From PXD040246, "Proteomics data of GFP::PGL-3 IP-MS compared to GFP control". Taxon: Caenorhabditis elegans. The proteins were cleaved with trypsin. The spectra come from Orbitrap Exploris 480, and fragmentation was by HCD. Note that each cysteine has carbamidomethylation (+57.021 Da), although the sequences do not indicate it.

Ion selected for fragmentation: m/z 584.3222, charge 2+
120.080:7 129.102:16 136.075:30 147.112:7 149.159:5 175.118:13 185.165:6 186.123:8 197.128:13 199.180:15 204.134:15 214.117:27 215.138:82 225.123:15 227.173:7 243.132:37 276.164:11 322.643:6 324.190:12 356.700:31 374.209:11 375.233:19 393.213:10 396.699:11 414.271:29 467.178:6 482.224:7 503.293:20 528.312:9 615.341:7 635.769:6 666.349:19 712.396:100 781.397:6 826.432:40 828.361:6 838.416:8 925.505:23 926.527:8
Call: EIVNPSNPLGK
Probability correct: 0.99
Monoisotopic mass: 1166.6295 Da
Precursor mass error: +0.3 ppm
Explained intensity: 65%
Bonds covered: 8 of 10
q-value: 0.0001
Source protein: Serine/threonine-protein kinase max-2 (max-2, G5EGQ3)
Residues: 365-375
Organism: Caenorhabditis elegans
Stretches of unproven order: E1-I2, P8-L9
Peak annotations: y1 147.112, y2 204.134, y4 414.271, y5 528.312, y6 615.341, y7 712.396, y7++ 356.700, y8 826.432, y9 925.505, b2 243.132, y1-H2O 129.102, y2-H2O 186.123, b2-H2O 225.123, b3-H2O 324.190, a2 215.138, int. VN 214.117